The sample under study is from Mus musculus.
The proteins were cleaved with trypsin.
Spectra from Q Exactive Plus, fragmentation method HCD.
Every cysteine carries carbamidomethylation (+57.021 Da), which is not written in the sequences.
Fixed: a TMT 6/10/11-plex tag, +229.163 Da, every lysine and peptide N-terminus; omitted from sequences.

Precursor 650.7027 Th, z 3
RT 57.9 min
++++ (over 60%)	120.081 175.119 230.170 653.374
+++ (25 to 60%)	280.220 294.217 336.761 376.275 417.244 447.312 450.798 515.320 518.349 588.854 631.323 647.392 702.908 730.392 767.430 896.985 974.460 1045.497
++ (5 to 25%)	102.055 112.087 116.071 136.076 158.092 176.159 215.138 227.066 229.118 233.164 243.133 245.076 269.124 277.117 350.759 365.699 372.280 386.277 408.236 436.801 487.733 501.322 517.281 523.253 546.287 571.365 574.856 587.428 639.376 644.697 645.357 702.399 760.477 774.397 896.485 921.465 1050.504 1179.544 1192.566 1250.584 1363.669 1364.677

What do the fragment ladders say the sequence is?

Neutral precursor mass: 1949.086 Da, from m/z 650.7027 at charge 3+.

Beginning at water plus a proton (19.018), read the y ions from the C-terminus:
y1 175.119: +156.101 = R
y3 417.244: +242.125 = a gap that could be E + L/I
y4 546.287: +129.043 = E
y5 645.357: +99.070 = V
y6 774.397: +129.040 = E
y7 921.465: +147.068 = F
y8 1050.504: +129.039 = E
y9 1179.544: +129.040 = E
y10 1250.584: +71.040 = A
y11 1363.669: +113.085 = L/I
Intact peptide (MH+) less the final y ion: 586.42 = K(+229.16) with the terminal +229.16

So far the sequence reads KLAEEFEVE{242.125}R, with masses in place of the unread parts. Any L could be I.

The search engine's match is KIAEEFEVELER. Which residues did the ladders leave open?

242.125 Da is LE, whose residues add up to 242.127.
Whole peptide: calculated 1949.088 Da, measured 1949.086.

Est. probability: 0.99
Peak labels:
immonium E 102.055
immonium R-NH3 112.087
immonium F 120.081
y1-NH3 158.092
y1 175.119
internal EL-CO 215.138
internal EV 229.118
cleaved tag 230.170
internal EL 243.133
internal EF 277.117
b1++ 294.217
b2++ 350.759
b3++ 386.277
y3 417.244
b4++ 450.798
b5++ 515.320
y4 546.287
b1 587.428
b6++ 588.854
precursor-H2O+++ 644.697
y5 645.357
b7++ 653.374
b8++ 702.908
b9++ 767.430
y6 774.397
y7 921.465
y8 1050.504
y9 1179.544
y10 1250.584
y11 1363.669
y11 13C 1364.677